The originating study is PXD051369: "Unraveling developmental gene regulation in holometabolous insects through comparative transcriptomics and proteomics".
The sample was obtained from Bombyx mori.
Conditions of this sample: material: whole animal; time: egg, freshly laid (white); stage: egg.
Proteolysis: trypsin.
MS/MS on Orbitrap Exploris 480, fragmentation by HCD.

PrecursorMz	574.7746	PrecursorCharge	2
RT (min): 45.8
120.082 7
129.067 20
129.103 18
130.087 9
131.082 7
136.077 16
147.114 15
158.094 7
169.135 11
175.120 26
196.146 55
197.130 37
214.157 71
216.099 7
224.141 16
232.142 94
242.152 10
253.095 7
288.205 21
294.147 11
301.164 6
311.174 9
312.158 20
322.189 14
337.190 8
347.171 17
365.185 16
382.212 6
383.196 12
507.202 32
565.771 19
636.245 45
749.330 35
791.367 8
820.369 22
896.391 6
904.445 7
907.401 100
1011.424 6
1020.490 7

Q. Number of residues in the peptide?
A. The peptide has 10 residues.

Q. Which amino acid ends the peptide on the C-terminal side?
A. R (arginine).

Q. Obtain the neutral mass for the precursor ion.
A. The expression (m/z − 1.00728) × 2 evaluates to 1147.535 Da.

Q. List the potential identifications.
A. QISALEC[Carbamidomethyl]N[Deamidated]GR (confidence 0.99)

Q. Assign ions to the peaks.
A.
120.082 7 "?"
129.067 20 "?"
129.103 18 "?"
130.087 9 "?"
131.082 7 "?"
136.077 16 "?"
147.114 15 "?"
158.094 7 "y1-NH3"
169.135 11 "?"
175.120 26 "y1"
196.146 55 "?"
197.130 37 "?"
214.157 71 "a2"
216.099 7 "?"
224.141 16 "b2-H2O"
232.142 94 "y2"
242.152 10 "b2"
253.095 7 "?"
288.205 21 "?"
294.147 11 "?"
301.164 6 "?"
311.174 9 "b3-H2O"
312.158 20 "b3-NH3"
322.189 14 "?"
337.190 8 "?"
347.171 17 "y3"
365.185 16 "?"
382.212 6 "b4-H2O"
383.196 12 "b4-NH3"
507.202 32 "y4"
565.771 19 "precursor-H2O 2+"
636.245 45 "y5"
749.330 35 "y6"
791.367 8 "?"
820.369 22 "y7"
896.391 6 "?"
904.445 7 "?"
907.401 100 "y8"
1011.424 6 "?"
1020.490 7 "y9"

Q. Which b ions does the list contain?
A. b2.

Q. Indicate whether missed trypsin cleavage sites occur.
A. Missed cleavages: none.

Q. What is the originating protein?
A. NADP-dependent oxidoreductase domain-containing protein (A0A8R2ALZ1), residues 288 to 297; number of other genes with the same peptide: 1.

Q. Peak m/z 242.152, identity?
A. The signal at m/z 242.152 is annotated b2: the first 2 residues (QI), charge 1+.